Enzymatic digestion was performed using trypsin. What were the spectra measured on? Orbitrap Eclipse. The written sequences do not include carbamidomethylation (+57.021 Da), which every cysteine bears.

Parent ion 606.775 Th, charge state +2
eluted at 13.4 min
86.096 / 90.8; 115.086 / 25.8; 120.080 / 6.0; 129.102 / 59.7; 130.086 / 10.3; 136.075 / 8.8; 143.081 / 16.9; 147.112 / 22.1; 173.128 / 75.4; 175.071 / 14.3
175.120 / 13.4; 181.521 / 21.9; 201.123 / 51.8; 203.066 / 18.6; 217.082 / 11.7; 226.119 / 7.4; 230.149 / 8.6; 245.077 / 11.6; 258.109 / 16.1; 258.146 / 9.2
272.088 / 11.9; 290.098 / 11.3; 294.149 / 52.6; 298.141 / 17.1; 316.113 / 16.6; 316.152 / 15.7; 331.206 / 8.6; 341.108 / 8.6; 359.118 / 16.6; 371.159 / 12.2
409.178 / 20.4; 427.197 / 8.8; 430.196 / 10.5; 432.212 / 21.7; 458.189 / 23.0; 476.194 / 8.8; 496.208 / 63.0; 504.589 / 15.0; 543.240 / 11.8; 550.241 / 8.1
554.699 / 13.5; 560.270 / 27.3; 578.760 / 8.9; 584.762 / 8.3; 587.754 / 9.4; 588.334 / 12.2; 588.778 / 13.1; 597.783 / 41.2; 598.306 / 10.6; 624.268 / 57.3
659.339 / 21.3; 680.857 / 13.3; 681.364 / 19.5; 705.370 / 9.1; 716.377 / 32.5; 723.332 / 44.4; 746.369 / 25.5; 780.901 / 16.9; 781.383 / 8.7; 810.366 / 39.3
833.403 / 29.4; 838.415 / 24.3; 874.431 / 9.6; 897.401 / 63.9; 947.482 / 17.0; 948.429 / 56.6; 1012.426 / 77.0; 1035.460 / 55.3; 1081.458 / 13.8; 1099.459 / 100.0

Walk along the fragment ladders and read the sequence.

Converting the precursor at m/z 606.775 (2+) to neutral mass gives 1211.535 Da.

Here is the y series, read from the C-terminus and starting from water plus a proton (19.018):
y1 147.112: +128.094 = K
y2 294.149: +147.037 = M(+15.99)
y3 409.178: +115.029 = D
y4 496.208: +87.030 = S
y5 624.268: +128.060 = Q
y6 723.332: +99.064 = V
y7 810.366: +87.034 = S
y8 897.401: +87.035 = S
y9 1012.426: +115.025 = D
y10 1099.459: +87.033 = S
The whole peptide (MH+) lies 113.08 above the last y ion, matching L/I

b ladder, read from the N-terminal end, beginning with a proton (1.007):
b2 201.123: +200.116 = a mass that would fit L/I + S, or T + V
b3 316.152: +115.029 = D

ISDSSVQSDM[Oxidation]K is the matched peptide, and its calculated mass is 1211.534 Da. These steps cannot tell L from I.

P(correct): 99%
What each peak is: 147.112 is y1 | 294.149 is y2 | 409.178 is y3 | 496.208 is y4 | 624.268 is y5 | 723.332 is y6 | 810.366 is y7 | 897.401 is y8 | 1012.426 is y9 | 1099.459 is y10 | 550.241 is y10(2+) | 201.123 is b2 | 316.152 is b3 | 129.102 is y1-H2O | 130.086 is y1-NH3 | 230.149 is y2-CH4SO | 432.212 is y4-CH4SO | 560.270 is y5-CH4SO | 659.339 is y6-CH4SO | 746.369 is y7-CH4SO | 833.403 is y8-CH4SO | 948.429 is y9-CH4SO | 1035.460 is y10-CH4SO | 1081.458 is y10-H2O | 298.141 is b3-H2O | 173.128 is a2 | 175.071 is int. SS | 203.066 is int. SD | 272.088 is int. SDS-H2O | 290.098 is int. SDS | 430.196 is int. VQSD | 86.096 is Imm-L/I